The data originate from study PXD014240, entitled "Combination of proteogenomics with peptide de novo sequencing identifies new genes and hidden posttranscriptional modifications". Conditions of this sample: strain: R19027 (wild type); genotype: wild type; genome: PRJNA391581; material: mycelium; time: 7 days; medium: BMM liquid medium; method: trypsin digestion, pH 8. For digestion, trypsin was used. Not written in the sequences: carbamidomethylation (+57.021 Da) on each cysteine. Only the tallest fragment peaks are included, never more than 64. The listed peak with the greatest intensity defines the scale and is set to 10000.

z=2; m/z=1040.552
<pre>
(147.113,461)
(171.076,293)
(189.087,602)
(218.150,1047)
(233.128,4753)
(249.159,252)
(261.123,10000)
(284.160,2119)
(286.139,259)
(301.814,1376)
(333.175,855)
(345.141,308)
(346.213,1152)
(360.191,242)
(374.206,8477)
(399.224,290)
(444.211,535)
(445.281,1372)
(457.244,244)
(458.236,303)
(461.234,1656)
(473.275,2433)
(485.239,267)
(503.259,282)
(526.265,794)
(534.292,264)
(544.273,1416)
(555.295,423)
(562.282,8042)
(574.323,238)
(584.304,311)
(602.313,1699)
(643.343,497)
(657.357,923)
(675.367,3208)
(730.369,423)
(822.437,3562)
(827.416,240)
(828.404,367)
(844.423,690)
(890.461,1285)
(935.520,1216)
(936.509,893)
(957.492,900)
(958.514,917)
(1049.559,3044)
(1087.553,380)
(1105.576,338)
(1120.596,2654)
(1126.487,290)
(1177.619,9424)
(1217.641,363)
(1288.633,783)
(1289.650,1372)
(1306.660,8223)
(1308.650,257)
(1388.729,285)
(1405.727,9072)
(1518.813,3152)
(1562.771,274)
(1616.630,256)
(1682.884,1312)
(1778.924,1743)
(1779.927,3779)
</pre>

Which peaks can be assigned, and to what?
- 147.113: y1
- 218.150: y2
- 333.175: y3
- 461.234: y4
- 822.437: y7
- 935.520: y8
- 1049.559: y9
- 1120.596: y10
- 1177.619: y11
- 1306.660: y12
- 1778.924: y16
- 189.087: b2
- 399.224: b4
- 562.282: b5
- 675.367: b6
- 1405.727: b13
- 1518.813: b14
- 444.211: y4-NH3
- 171.076: b2-H2O
- 284.160: b3-H2O
- 544.273: b5-H2O
- 657.357: b6-H2O
- 534.292: a5
- 233.128: int. PY-CO
- 261.123: int. PY
- 286.139: int. VEG
- 345.141: int. TQD
- 374.206: int. IPY
- 473.275: int. PYIV
- 602.313: int. PYIVE

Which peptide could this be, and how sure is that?
STIPYIVEGANLFITQDAK [99%]

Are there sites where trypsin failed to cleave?
None were missed.

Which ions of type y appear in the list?
y1, y2, y3, y4, y7, y8, y9, y10, y11, y12 and y16.

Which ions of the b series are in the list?
b2, b4, b5, b6, b13 and b14.

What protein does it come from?
NAD-specific glutamate dehydrogenase (SMACR_01896, A0A8S8ZTD9), residues 887 to 905.